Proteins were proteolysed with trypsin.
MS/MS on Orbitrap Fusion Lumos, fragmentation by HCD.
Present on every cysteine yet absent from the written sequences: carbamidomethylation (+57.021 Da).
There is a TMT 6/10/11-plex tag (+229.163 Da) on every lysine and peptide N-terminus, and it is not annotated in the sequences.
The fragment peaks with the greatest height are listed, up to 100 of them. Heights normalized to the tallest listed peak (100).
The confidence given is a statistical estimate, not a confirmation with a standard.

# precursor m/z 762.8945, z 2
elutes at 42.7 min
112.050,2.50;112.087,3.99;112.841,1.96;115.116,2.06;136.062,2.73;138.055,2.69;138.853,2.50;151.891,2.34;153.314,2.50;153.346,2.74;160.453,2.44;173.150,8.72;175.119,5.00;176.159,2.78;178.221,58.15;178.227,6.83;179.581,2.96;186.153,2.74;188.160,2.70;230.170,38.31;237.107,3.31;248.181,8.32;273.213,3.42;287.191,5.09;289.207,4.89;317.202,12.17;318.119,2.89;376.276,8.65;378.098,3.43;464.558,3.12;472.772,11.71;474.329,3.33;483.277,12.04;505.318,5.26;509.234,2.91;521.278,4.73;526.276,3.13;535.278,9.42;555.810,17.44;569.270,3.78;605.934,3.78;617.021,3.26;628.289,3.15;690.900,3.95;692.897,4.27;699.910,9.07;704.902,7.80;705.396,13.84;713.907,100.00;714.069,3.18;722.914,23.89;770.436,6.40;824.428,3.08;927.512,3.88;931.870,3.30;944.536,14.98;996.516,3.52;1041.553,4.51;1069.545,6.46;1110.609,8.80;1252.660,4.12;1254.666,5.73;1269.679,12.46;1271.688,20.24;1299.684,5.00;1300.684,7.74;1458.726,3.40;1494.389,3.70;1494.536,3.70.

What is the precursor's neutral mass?
1523.774 Da; that is (m/z − 1.00728) times 2.

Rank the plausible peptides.
SPS[Phospho]PGREEK 0.99

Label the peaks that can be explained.
112.09  immonium R-NH3
230.17  cleaved tag
289.21  a1
317.20  b1
376.28  y1
472.77  y6(2+)
483.28  b3-H3PO4
505.32  y2
526.28  b8-H3PO4(2+)
555.81  y8-H3PO4(2+)
569.27  int. PGREE
713.91  parent-H3PO4(2+)
927.51  y6-NH3
944.54  y6
1110.61  y8-H3PO4

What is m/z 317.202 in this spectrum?
You are looking at b1 at m/z 317.202, which corresponds to the first residue (S), charge 1+.